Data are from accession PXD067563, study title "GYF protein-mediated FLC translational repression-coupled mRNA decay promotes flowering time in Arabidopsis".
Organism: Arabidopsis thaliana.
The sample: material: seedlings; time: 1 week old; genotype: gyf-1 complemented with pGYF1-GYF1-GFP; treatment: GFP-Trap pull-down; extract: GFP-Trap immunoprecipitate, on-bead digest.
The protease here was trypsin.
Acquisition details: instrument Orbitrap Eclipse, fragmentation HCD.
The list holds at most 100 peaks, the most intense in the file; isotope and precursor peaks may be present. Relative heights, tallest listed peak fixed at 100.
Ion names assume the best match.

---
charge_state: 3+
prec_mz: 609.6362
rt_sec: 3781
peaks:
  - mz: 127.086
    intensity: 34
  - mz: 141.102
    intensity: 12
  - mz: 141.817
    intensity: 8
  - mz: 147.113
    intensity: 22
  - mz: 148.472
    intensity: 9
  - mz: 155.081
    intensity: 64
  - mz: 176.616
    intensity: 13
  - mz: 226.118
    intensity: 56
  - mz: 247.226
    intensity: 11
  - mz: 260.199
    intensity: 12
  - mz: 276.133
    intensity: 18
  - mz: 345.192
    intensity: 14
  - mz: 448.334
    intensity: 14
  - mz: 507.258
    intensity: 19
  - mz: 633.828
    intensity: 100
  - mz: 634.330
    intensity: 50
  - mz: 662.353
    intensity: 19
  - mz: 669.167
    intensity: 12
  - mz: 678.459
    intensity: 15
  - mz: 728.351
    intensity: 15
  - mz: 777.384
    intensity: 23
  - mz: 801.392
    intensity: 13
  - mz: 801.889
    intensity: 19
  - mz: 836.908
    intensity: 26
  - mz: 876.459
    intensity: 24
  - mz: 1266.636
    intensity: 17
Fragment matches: 127.086: a2, 147.113: y1, 155.081: b2, 226.118: b3, 260.199: y2, 276.133: internal AFG, 507.258: y9++, 633.828: y12++, 634.330: y12++ iso1, 662.353: y6, 777.384: y7, 801.392: y15++, 801.889: y15++ iso1, 836.908: y16++, 876.459: y8, 1266.636: y12
Suggested sequence: GPAFGMPGVHVDGMDVLK
Probability correct: 0.99
Theoretical neutral mass: 1825.8855 Da
Backbone bonds with an ion: 9 of 17
Neutral mass: 1825.887 Da